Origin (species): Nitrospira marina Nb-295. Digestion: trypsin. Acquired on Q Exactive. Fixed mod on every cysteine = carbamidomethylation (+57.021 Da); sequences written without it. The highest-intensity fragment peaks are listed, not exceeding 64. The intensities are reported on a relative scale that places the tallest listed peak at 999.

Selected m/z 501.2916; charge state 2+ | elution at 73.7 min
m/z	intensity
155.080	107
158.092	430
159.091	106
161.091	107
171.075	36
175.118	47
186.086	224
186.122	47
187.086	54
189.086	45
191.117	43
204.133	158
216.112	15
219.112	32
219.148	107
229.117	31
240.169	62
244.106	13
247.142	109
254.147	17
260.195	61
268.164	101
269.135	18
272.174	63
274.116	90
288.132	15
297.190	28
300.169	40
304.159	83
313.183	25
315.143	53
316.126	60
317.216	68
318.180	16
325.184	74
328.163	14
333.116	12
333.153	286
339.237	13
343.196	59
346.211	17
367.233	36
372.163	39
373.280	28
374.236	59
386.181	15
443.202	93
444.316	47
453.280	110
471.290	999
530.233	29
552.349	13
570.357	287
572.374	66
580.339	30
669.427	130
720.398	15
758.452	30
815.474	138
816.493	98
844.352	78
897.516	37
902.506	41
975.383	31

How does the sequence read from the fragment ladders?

The precursor appears at m/z 501.2916 with charge 2+; its neutral mass is 1000.569 Da.

y-ion series, C-terminus onward, starting at 19.018 (water plus a proton):
y2 204.133: +185.115 = a gap that fits G + K (order open)
y3 317.216: +113.083 = L/I
y4 374.236: +57.020 = G
y5 471.290: +97.054 = P
y6 570.357: +99.067 = V
y7 669.427: +99.070 = V
y8 816.493: +147.066 = F
The whole peptide (MH+) lies 185.08 above the last y ion, matching a gap that fits A + N, or G + Q (order open)

b series, read from the N-terminus, starting from a proton (1.007):
b2 186.086: +185.079 = a gap that fits A + N, or G + Q (order open)
b3 333.153: +147.067 = F

Reading, N- to C-terminus: (185.079 Da)FVVPGL(185.115 Da) (unresolved stretches are given as masses). I and L are not distinguished.

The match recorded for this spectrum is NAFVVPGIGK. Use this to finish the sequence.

The gap of 185.079 is NA, calculated 185.080.
The gap of 185.115 is GK, calculated 185.116.
Calculated mass 1000.571 Da; observed 1000.569 Da.

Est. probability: 99%
Fragment annotation: 155.080 is internal PG | 158.092 is a_2 | 186.086 is b_2 | 186.122 is y_2-H2O | 191.117 is internal AF-CO | 204.133 is y_2 | 219.112 is internal AF | 219.148 is internal FV-CO | 247.142 is internal FV | 254.147 is internal VPG | 268.164 is internal PGI | 315.143 is b_3-H2O | 316.126 is b_3-NH3 | 317.216 is y_3 | 318.180 is internal AFV | 325.184 is internal PGIG | 333.153 is b_3 | 346.211 is internal FVV | 367.233 is internal VPGI | 374.236 is y_4 | 471.290 is y_5 | 570.357 is y_6 | 669.427 is y_7 | 816.493 is y_8